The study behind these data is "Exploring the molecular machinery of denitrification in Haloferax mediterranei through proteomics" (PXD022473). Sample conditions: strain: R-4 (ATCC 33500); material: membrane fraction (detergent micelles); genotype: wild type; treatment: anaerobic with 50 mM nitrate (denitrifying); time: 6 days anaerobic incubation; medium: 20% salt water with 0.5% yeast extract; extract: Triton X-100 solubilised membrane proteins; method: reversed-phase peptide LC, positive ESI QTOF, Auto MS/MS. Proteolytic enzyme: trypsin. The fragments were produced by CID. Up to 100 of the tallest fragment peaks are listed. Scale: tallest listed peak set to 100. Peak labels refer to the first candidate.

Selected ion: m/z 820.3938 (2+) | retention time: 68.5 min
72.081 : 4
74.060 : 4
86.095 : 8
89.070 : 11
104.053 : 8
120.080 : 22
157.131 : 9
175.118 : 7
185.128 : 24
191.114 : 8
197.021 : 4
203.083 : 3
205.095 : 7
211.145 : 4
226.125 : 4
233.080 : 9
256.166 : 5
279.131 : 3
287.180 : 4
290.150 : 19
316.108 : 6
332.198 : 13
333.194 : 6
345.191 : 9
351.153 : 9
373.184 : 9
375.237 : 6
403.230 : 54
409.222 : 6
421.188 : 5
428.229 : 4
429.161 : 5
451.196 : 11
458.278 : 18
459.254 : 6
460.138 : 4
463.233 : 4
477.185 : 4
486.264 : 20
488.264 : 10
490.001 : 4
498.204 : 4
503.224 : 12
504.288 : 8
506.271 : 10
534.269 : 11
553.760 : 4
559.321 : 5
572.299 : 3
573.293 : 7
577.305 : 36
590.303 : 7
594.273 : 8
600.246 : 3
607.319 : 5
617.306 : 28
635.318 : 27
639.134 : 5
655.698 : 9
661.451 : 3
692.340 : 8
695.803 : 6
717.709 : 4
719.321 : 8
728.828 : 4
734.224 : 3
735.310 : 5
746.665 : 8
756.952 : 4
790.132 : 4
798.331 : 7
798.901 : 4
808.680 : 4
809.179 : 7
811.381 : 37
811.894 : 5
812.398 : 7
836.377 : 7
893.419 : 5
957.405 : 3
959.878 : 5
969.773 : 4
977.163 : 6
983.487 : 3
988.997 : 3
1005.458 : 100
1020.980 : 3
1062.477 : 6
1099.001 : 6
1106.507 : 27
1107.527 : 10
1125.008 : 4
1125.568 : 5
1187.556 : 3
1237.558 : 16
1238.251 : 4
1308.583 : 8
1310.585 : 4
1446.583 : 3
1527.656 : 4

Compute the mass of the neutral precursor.
Take the m/z, subtract 1.00728, multiply what remains by 2, and you get 1638.773 Da.

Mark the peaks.
y(9) = 1005.46, b(4) = 403.23, p-H2O²⁺ = 811.38, y(5) = 577.31, b(6)-H2O = 617.31, y(10) = 1106.51, b(6) = 635.32, b(2) = 185.13, imm(F) = 120.08, internal AFA = 290.15, y(11) = 1237.56, b(3) = 332.20, internal FAMT = 451.20, b(5) = 534.27, a(2) = 157.13, imm(L/I) = 86.10, imm(M) = 104.05, y(6) = 692.34, y(12) = 1308.58, y(13)-H2O²⁺ = 719.32, y(1) = 175.12, p-NH3²⁺ isotope = 812.40, y(3) = 409.22, a(4) = 375.24, p-NH3²⁺ = 811.89, internal AFAM = 421.19, internal PSED = 429.16, y(4)-NH3 = 463.23, y(10)²⁺ = 553.76, imm(T) = 74.06, internal AM = 203.08

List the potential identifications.
LAFAMTPSEDPAAYR 99%

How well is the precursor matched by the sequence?
The deviation from the calculated m/z of 820.3929 is +1.1 ppm.

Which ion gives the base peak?
For m/z 1005.458, the assignment is y(9): the last 9 residues (PSEDPAAYR), charge 1+.